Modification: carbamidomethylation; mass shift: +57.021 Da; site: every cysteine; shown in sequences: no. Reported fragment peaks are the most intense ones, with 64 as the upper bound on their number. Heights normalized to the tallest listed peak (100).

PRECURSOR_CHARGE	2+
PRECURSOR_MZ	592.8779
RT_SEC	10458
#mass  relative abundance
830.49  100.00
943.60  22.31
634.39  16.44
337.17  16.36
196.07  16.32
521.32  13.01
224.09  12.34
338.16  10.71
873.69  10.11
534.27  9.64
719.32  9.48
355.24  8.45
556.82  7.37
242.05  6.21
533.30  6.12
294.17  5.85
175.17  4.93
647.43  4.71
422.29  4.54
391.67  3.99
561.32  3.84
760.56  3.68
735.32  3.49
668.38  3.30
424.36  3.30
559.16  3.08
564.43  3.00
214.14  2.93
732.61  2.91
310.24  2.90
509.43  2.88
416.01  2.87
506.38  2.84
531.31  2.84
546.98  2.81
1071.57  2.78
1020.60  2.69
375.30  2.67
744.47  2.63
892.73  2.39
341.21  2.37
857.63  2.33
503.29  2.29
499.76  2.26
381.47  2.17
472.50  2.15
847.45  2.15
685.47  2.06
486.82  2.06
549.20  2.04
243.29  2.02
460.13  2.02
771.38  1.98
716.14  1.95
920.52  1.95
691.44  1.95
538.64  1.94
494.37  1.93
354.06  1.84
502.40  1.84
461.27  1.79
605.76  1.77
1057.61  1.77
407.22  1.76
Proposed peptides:
* QILPVLNLFK, 0.99
Modifications: none
Elemental formula: C58H97N13O13
Calculated mass: 1183.7329 Da
Precursor error: +7.1 ppm
Bonds covered: 6 of 9
Protein: Parkin co-regulated family protein (CGC20_26190, A0A3S7WZF1)
Measured neutral mass: 1183.741 Da
Stretches of unproven order: Q1-I2, P4-V5, F9-K10
Fragment ions: 214.14: a2 | 224.09: b2-H2O | 242.05: b2 | 294.17: y2 | 337.17: b3-H2O | 355.24: b3 | 407.22: y3 | 424.36: a4 | 472.50: y8++ | 503.29: y4-H2O | 521.32: y4 | 533.30: b5-H2O | 534.27: b5-NH3 | 634.39: y5 | 647.43: b6-NH3 | 760.56: b7-H2O | 830.49: y7 | 873.69: b8-H2O | 943.60: y8 | 1020.60: b9-H2O

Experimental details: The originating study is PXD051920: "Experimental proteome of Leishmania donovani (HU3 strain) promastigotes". The sample was obtained from Leishmania donovani. Recorded for this sample: strain: HU3; material: promastigote cells; time: mid-logarithmic growth phase; medium: RPMI with 10% fetal bovine serum and hemin. For digestion, trypsin was used. Which instrument? LTQ Orbitrap Velos. Fragments were measured at unit resolution, so match them within 0.5 m/z.